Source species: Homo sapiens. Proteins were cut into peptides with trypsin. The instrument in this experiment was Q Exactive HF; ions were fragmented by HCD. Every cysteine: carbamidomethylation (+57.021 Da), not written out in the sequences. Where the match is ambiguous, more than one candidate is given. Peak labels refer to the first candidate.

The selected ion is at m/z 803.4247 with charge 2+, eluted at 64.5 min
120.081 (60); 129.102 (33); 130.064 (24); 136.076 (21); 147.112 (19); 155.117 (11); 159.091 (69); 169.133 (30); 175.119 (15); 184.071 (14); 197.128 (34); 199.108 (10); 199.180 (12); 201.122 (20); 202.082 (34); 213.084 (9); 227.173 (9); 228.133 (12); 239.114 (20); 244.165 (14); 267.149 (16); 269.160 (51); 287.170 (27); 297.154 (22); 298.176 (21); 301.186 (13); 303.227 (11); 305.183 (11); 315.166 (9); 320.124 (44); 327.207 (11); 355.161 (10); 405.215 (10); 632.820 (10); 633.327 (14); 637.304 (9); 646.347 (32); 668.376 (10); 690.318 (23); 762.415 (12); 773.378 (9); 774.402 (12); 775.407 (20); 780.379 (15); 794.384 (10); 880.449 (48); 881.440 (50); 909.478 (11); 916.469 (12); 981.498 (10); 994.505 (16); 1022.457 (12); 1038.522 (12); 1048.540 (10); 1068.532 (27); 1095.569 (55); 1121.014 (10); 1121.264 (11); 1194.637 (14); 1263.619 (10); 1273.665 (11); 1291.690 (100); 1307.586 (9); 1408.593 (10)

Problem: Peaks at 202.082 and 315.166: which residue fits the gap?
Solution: The peaks are 113.084 apart, matching leucine or isoleucine (L/I) with residue mass 113.084.

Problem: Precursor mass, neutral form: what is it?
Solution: Neutral mass: 1604.835 Da; formula: (m/z − 1.00728) × 2.

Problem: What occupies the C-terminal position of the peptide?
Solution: K = lysine.

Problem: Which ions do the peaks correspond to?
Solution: 147.112 [y1], 305.183 [y3], 633.327 [y6], 780.379 [y7], 881.440 [y8], 994.505 [y9], 1095.569 [y10], 1194.637 [y11], 1291.690 [y12], 646.347 [y12²⁺], 202.082 [b3], 315.166 [b4], 129.102 [y1-H2O], 287.170 [y3-H2O], 1273.665 [y12-H2O], 184.071 [b3-H2O], 297.154 [b4-H2O], 298.176 [int SIP], 120.081 [F immonium]

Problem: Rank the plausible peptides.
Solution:
#1 GGSIPVTLTFQEATGK | 99%

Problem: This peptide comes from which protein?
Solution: Cytosolic non-specific dipeptidase (CNDP2, Q96KP4), residues 415 to 430.

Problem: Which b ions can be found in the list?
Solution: b3 and b4.